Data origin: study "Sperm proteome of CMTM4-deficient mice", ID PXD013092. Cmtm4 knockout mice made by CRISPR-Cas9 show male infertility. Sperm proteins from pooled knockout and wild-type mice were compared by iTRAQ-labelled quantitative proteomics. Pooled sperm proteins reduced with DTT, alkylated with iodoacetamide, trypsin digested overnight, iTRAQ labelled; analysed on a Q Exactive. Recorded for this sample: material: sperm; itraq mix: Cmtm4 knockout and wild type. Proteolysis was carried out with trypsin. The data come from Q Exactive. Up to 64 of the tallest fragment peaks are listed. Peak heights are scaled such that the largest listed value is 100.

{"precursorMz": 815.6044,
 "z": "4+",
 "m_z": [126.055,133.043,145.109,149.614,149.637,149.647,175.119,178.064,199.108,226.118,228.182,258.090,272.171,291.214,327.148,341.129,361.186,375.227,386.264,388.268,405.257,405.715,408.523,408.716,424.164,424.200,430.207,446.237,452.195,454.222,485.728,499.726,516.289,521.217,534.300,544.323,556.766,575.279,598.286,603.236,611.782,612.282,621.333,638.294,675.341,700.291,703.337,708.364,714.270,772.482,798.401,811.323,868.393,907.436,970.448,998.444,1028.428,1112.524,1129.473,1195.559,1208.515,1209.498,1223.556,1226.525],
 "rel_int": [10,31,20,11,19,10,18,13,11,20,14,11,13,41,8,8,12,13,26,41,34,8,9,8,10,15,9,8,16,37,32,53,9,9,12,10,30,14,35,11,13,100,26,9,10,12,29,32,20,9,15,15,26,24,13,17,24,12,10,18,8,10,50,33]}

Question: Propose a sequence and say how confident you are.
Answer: (itraq4)-K(itraq4)C(cam)TC(cam)C(cam)PQPPPC(cam)C(cam)AQPTC(cam)C(cam)SSENK(itraq4)
P(correct): 0.99

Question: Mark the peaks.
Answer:
133.043  imm C(cam)
145.109  intact tag
291.214  y1
405.257  y2
452.195  internal PPPC(cam)
499.726  b5++
516.289  y3-H2O
534.300  y3
612.282  b7++
621.333  y4
708.364  y5
714.270  internal PPC(cam)C(cam)AQ
868.393  y6
970.448  a5
998.444  b5
1028.428  y7
1129.473  y8
1195.559  a7
1208.515  y9-H2O
1209.498  y9-NH3
1223.556  b7
1226.525  y9

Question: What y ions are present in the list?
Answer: y1, y2, y3, y4, y5, y6, y7, y8 and y9.

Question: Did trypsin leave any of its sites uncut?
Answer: The sequence shows 1: after K1.